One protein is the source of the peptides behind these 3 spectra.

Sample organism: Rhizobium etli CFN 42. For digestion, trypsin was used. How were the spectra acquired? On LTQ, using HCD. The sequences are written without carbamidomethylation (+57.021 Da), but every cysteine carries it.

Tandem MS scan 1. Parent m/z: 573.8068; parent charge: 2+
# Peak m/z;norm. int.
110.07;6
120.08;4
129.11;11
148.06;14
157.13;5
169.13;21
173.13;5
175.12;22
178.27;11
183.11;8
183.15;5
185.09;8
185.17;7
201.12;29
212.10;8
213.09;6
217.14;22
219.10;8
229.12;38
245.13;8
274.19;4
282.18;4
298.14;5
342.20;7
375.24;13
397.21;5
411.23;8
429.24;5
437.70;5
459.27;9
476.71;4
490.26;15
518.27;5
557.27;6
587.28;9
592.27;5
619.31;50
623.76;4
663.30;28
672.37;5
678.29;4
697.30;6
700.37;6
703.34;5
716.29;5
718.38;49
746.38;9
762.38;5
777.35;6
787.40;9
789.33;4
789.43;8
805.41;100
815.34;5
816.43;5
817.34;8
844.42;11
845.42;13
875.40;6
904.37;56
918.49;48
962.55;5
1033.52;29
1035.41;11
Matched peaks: y7 at 805.41; y5 at 619.31; y6 at 718.38; y8 at 918.49; b2 at 229.12; a2 at 201.12; y9 at 1033.52; y1 at 175.12; y4 at 490.26; y3 at 375.24; y7-H2O at 787.40; b4-H2O at 411.23; b3 at 342.20; y6-H2O at 700.37; b4 at 429.24; y2 at 274.19
Possible sequences:
  LDLSVEDTVR | 99%

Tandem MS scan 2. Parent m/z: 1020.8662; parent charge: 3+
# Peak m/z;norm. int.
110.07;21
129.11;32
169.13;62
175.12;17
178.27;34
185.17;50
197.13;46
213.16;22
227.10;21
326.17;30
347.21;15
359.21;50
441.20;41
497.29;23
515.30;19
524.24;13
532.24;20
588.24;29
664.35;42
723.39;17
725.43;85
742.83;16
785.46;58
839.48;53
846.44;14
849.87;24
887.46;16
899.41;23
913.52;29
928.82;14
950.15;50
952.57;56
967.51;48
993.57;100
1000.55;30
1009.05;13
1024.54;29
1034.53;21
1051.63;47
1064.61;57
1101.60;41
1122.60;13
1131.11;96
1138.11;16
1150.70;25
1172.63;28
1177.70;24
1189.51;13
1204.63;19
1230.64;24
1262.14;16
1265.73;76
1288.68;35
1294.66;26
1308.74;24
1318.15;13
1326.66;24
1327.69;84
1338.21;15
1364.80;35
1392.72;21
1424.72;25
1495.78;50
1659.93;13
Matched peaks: y21^2 at 1131.11; y7 at 725.43; y12 at 1265.73; y9 at 952.57; y8 at 839.48; y26^3 at 950.15; a2 at 185.17; y3 at 359.21; y10 at 1051.63; int. PVED at 441.20; y13 at 1364.80; int. PVE at 326.17; int. PVEDM[Oxidation] at 588.24; y22-CH4SO^2 at 1172.63; y24-CH4SO^2 at 1294.66; y11 at 1150.70; y26^2 at 1424.72; y24^2 at 1326.66; y5-H2O at 497.29; b2 at 213.16; imm(H) at 110.07; y26-CH4SO^2 at 1392.72; y22^2 at 1204.63; y5 at 515.30; y1 at 175.12; y23^2 at 1262.14; y24-NH3^2 at 1318.15; y19^2 at 1009.05; y16 at 1659.93; y21-NH3^2 at 1122.60
Possible sequences:
  IVPVEDM[Oxidation]PFLEDGTHVDVVLNPLGVPSR | 99%

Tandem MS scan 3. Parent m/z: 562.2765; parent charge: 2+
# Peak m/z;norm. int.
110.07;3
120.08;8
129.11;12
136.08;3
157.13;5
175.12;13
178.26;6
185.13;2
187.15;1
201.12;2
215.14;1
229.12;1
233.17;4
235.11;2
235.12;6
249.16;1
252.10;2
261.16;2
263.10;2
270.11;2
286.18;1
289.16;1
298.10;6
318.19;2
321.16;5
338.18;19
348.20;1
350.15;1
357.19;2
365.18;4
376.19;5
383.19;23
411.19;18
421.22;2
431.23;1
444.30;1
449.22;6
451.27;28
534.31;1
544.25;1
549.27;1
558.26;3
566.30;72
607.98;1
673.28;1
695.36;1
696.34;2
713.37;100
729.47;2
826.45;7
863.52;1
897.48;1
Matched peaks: y5 at 713.37; y4 at 566.30; y3 at 451.27; a4 at 383.19; y2 at 338.18; b4 at 411.19; y1 at 175.12; imm(F) at 120.08; y6 at 826.45; b3 at 298.10; y2-NH3 at 321.16; int. AL-CO at 157.13; int. LFD at 376.19; int. LF-CO at 233.17; b5 at 558.26; imm(Y) at 136.08; int. AL at 185.13; int. FD at 263.10; int. LF at 261.16; a3 at 270.11; y5-NH3 at 696.34; int. DI-CO at 201.12; int. FD-CO at 235.11; y5^2 at 357.19; y4-NH3 at 549.27; b6 at 673.28; y7 at 897.48; y5-H2O at 695.36; int. DI at 229.12
Possible sequences:
  [Gln->pyro-Glu]-QDALFDIYR | 99%

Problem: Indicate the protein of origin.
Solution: DNA-directed RNA polymerase subunit beta (rpoB, Q2K9M4).

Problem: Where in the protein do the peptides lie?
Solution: QDALFDIYR (370-378), LDLSVEDTVR (419-428), IVPVEDMPFLEDGTHVDVVLNPLGVPSR (1101-1128).

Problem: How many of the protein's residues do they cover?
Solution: The peptides cover 47 of the 1379 residues, i.e. 3%.